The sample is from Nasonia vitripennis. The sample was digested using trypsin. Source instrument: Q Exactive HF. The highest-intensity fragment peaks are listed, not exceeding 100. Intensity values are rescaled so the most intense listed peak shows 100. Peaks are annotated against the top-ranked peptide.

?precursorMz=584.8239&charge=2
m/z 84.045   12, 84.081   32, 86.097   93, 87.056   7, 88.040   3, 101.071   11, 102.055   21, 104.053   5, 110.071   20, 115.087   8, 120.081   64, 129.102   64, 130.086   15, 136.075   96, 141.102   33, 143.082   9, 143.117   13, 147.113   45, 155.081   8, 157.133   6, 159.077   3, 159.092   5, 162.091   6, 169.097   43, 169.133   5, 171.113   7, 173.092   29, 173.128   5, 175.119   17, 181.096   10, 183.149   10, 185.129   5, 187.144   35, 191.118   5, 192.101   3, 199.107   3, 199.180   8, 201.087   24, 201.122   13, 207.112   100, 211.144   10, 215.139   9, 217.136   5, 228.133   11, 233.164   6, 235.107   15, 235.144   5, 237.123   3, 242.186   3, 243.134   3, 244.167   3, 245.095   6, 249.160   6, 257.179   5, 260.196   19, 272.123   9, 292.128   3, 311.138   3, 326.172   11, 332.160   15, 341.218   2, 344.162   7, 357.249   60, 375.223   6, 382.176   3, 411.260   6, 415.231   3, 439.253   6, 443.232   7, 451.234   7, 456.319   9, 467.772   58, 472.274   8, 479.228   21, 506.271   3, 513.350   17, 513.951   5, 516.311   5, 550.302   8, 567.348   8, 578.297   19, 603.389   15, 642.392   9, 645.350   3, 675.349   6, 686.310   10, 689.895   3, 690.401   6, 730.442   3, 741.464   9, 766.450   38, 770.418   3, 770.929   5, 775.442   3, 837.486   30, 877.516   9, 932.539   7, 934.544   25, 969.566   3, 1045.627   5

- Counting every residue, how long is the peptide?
  It contains 10 residues.

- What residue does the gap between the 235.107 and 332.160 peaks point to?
  The two peaks differ by 97.053; this matches proline (P), residue mass 97.053.

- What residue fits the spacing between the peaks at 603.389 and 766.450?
  Observed 163.061, residue mass 163.063, matched to tyrosine (Y).

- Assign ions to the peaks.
  84.08 is imm K-17 | 86.10 is imm L/I | 120.08 is imm F | 129.10 is y1-18 | 130.09 is y1-17 | 136.08 is imm Y | 141.10 is PA-28 internal | 147.11 is y1 | 169.10 is PA internal | 183.15 is PI-28 internal | 207.11 is a2 | 211.14 is PI internal | 235.11 is b2 | 242.19 is y2-18 | 260.20 is y2 | 311.14 is YF internal | 332.16 is b3 | 357.25 is y3 | 382.18 is AYF internal | 456.32 is y4 | 467.77 is y8^2+ | 479.23 is FPAY internal | 578.30 is PAYFV internal | 603.39 is y5 | 675.35 is PAYFVP internal | 766.45 is y6 | 837.49 is y7 | 934.54 is y8

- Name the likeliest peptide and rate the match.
    SFPAYFVPIK - 0.99
Likely co-fragmented peptide: TIPM[Oxidation]VVQDIVEPLKR/3 at m/z 585.34, with 175.12 is y1 | 215.14 is b2 | 513.35 is y4 | 642.39 is y5 | 741.46 is y6 | 969.57 is y8